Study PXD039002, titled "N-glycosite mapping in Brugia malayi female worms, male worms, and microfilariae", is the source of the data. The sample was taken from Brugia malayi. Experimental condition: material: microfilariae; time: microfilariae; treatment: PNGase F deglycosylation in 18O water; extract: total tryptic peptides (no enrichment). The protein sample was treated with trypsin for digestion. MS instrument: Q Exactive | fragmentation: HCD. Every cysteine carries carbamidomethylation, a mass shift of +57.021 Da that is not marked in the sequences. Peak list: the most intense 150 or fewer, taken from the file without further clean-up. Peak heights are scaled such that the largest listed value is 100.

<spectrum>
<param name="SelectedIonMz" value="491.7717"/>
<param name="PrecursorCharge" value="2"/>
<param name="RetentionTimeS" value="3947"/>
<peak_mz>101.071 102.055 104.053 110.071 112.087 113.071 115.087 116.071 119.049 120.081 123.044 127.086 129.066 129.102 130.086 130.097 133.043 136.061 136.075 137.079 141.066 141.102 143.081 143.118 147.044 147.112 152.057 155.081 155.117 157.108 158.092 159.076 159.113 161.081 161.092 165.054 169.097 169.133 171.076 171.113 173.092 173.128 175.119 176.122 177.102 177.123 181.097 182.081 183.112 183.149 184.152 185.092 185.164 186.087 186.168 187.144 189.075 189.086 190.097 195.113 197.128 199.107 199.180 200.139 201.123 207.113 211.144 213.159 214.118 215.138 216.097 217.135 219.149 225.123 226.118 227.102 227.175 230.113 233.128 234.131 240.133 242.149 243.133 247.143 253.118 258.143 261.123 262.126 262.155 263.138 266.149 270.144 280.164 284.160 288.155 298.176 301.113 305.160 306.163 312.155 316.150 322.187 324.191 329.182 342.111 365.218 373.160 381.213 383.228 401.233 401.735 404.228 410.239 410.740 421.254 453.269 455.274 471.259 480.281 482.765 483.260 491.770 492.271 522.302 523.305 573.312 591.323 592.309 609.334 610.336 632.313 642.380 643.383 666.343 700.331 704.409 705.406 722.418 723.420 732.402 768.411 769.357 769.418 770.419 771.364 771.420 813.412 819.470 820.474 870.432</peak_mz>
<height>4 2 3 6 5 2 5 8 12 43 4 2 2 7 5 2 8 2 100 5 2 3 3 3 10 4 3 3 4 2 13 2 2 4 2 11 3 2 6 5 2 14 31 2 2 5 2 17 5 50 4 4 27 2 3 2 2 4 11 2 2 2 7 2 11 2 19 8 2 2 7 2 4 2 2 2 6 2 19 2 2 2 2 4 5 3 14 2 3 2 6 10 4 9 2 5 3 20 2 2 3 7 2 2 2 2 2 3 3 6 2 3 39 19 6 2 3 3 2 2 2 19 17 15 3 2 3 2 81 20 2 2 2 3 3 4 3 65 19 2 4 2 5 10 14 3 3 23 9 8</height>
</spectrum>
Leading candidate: YPLSTVFR - 0.99
Mods: none | Mass error: +0.5 ppm | Intensity explained: 66% | Observed mass: 981.529 Da | Order not shown by the fragments: none
What each peak is: y1 = 175.119; y2 = 322.187; y3 = 421.254; y4 = 522.302; y5 = 609.334; y6 = 722.418; y7 = 819.470; y7^2+ = 410.239; b2 = 261.123; y1-H2O = 157.108; y1-NH3 = 158.092; y2-NH3 = 305.160; y3-NH3 = 404.228; y5-H2O = 591.323; y5-NH3 = 592.309; y6-H2O = 704.409; y7-H2O^2+ = 401.233; a2 = 233.128; precursor-H2O^2+ = 482.765; precursor-NH3^2+ = 483.260; precursor^2+ = 491.770; int ST-CO = 161.092; int ST-H2O = 171.076; int LS-CO = 173.128; int LS-H2O = 183.112; int PL-CO = 183.149; int ST = 189.086; int LS = 201.123; int PL = 211.144; int VF-CO = 219.149; int VF = 247.143; int STV-H2O = 270.144; int PLS-H2O = 280.164; int STV = 288.155; int PLS = 298.176; R-NH3 immonium = 112.087; F immonium = 120.081; Y immonium = 136.075; Y immonium isotope = 137.079; y1 isotope = 176.122; int PL-CO isotope = 184.152; a2 isotope = 234.131; b2 isotope = 262.126; y2-NH3 isotope = 306.163; y7-H2O^2+ isotope = 401.735; y7^2+ isotope = 410.740; precursor^2+ isotope = 492.271; y4 isotope = 523.305; y5 isotope = 610.336; y6-H2O isotope = 705.406; y6 isotope = 723.420; y7 isotope = 820.474